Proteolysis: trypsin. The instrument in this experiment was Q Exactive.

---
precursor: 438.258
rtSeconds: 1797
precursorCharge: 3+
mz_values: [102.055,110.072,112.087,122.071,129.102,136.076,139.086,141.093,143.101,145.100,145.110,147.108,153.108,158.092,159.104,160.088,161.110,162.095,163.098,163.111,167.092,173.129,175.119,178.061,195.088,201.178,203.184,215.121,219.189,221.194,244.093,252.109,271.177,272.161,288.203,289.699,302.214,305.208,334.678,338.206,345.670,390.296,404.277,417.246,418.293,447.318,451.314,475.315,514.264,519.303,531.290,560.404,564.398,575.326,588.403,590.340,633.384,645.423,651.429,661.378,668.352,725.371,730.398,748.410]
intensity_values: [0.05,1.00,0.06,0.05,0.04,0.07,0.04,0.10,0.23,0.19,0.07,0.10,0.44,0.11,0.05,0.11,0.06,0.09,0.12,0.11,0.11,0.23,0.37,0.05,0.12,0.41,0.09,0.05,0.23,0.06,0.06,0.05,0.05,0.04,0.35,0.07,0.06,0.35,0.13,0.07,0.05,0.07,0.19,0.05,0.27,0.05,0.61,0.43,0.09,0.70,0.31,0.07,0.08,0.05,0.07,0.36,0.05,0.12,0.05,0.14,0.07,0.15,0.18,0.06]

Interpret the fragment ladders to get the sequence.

Precursor (3+) at m/z 438.258: neutral mass 1311.752 Da.

y series, read from the C-terminus, starting from water plus a proton (19.018):
y1 175.119: +156.101 = R
y2 288.203: +113.084 = L/I
y3 417.246: +129.043 = a mass that would fit E
y4 531.290: +114.044 = N
y5 668.352: +137.062 = H
y6 725.371: +57.019 = G
Remainder from the last y ion to MH+: 587.39 = an open gap

Reading from the N-terminal end, the b series starts at a proton (1.007):
b1 418.293: +417.286 = L/I with the terminal +304.21
b2 475.315: +57.022 = G
b3 588.403: +113.088 = L/I
b4 645.423: +57.020 = G

So far the sequence reads [iTRAQ8plex]-LGLGHN[129.043]LR, with masses in place of the unread parts. Mass does not tell L from I, so L stands for either.

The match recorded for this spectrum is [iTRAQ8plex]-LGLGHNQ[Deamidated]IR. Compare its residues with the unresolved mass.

Q[Deamidated] accounts for the 129.043 gap (calc. 129.043).
Peptide mass: 1311.757 Da (calculated).

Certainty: 0.95
Matched peaks:
- 175.119: y1
- 288.203: y2
- 417.246: y3
- 531.290: y4
- 668.352: y5
- 334.678: y5^2
- 725.371: y6
- 418.293: b1
- 475.315: b2
- 588.403: b3
- 645.423: b4
- 158.092: y1-17
- 271.177: y2-17
- 514.264: y4-17
- 560.404: a3
- 110.072: Imm-H
- 112.087: Imm-R-17